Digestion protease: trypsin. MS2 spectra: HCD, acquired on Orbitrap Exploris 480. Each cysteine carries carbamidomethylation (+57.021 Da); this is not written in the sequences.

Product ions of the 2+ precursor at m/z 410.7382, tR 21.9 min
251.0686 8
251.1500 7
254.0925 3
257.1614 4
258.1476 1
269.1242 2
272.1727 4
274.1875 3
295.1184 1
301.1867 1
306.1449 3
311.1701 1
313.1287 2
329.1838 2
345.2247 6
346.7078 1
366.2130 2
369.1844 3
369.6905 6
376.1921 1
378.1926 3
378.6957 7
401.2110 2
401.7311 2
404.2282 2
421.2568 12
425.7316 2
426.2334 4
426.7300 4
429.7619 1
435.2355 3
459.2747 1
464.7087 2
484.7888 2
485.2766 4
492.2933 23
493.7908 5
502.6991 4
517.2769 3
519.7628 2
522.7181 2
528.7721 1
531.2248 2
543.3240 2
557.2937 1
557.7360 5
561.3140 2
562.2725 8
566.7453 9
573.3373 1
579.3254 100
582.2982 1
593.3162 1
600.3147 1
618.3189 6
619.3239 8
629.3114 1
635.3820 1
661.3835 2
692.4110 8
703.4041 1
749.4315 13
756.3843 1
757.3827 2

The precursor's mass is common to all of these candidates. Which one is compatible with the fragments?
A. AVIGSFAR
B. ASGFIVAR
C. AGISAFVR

(C)
Ion matches (b and y): 1 for A, 2 for B and 8 for C.

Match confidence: very high, 99%
Peak labels:
* 274.19 = y2
* 421.26 = y3
* 492.29 = y4
* 579.33 = y5
* 692.41 = y6
* 346.71 = y6++
* 749.43 = y7
* 329.18 = b4
* 257.16 = y2-NH3
* 404.23 = y3-NH3
* 561.31 = y5-H2O
* 366.21 = y7-H2O++
* 311.17 = b4-H2O
* 301.19 = a4
* 401.73 = precursor-H2O++
* 258.15 = internal-GIS
* 306.14 = internal-SAF